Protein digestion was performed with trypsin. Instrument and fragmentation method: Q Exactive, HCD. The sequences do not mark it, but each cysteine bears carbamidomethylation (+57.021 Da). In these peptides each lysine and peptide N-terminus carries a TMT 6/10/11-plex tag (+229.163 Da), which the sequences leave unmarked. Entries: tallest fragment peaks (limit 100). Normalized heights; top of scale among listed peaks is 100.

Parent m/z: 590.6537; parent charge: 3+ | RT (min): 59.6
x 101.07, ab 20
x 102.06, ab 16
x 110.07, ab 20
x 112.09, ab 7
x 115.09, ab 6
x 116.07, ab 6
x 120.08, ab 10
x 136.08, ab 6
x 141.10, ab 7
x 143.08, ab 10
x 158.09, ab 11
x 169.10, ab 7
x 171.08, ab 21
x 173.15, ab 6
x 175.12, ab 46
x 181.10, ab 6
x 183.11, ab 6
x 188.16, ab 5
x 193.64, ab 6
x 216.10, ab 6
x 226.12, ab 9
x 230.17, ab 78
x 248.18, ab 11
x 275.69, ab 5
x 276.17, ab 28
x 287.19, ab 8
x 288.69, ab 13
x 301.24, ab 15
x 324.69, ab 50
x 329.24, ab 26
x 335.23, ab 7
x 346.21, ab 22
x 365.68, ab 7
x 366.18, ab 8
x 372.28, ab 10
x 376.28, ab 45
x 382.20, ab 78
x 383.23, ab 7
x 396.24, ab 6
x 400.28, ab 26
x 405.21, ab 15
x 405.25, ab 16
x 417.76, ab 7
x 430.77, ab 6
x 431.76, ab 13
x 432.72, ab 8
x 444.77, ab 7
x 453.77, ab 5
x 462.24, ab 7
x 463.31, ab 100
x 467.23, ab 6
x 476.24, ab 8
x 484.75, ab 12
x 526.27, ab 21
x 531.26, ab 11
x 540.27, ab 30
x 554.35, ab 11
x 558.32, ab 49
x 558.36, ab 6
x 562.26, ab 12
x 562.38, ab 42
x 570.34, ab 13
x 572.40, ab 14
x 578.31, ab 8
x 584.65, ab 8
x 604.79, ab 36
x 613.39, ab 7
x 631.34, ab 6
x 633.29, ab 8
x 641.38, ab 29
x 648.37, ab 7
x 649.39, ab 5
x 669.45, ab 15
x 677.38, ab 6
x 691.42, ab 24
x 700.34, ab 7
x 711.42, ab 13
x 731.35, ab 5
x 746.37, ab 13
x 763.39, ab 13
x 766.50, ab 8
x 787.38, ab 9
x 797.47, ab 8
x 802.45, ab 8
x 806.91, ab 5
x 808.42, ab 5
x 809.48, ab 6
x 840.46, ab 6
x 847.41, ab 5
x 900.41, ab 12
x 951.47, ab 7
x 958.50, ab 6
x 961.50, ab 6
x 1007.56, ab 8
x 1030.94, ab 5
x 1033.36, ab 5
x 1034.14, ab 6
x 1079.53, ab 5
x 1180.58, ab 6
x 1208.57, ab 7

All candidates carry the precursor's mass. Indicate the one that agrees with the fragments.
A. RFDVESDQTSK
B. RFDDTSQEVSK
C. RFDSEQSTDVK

B, which is RFDDTSQEVSK. Count the b and y ions that match: 5 for A, 17 for B and 10 for C.

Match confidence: high
Fragment annotation: 101.07 [Imm-Q], 102.06 [Imm-E], 112.09 [Imm-R-NH3], 120.08 [Imm-F], 193.64 [b1++], 230.17 [cleaved tag], 324.69 [b3++], 376.28 [y1+], 382.20 [b4++], 432.72 [b5++], 463.31 [y2+], 467.23 [b6-H2O++], 476.24 [b6++], 531.26 [b7-H2O++], 540.27 [b7++], 562.38 [y3+], 584.65 [precursor-H2O+++], 604.79 [b8++], 631.34 [b3-NH3+], 648.37 [b3+], 691.42 [y4+], 746.37 [b4-NH3+], 763.39 [b4+], 802.45 [y5-NH3+], 847.41 [b5-NH3+], 951.47 [b6+], 1007.56 [y7+], 1079.53 [b7+], 1180.58 [a8+], 1208.57 [b8+]